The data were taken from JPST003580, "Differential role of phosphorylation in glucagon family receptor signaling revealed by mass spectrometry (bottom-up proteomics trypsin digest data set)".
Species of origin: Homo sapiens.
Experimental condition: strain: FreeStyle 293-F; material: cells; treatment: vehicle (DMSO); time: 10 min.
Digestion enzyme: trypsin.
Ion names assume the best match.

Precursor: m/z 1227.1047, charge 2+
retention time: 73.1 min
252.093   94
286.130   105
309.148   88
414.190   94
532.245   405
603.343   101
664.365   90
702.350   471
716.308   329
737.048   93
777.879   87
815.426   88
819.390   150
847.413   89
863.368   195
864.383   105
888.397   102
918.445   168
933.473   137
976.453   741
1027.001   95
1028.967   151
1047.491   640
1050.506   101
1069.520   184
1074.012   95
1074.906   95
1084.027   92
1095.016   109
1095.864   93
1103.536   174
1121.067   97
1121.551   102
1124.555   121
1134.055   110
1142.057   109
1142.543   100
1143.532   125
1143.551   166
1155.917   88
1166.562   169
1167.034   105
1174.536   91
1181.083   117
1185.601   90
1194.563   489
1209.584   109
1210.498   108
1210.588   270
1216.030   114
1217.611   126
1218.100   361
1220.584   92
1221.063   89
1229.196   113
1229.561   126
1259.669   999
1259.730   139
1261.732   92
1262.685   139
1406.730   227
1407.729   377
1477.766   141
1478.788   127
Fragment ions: 532.245 -> y4, 702.350 -> y6, 716.308 -> b7, 815.426 -> y7, 863.368 -> b8, 976.453 -> b9, 1047.491 -> b10, 1166.562 -> a11, 1194.563 -> b11, 1218.100 -> prec-H2O(2+), 1259.669 -> y11, 1406.730 -> y12, 1407.729 -> y12+i, 1477.766 -> y13
Best match: AAVESEEFLAFPAYLLGINQDR - good
Chemical formula: C112H169N27O35; Calculated monoisotopic mass: 2452.2274 Da; Mass error: -13.3 ppm; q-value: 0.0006; Taxon: Homo sapiens; Precursor neutral mass: 2452.195 Da; Order not fixed by the main ion series: A1-E7, P12-L15, G17-I18, N19-R22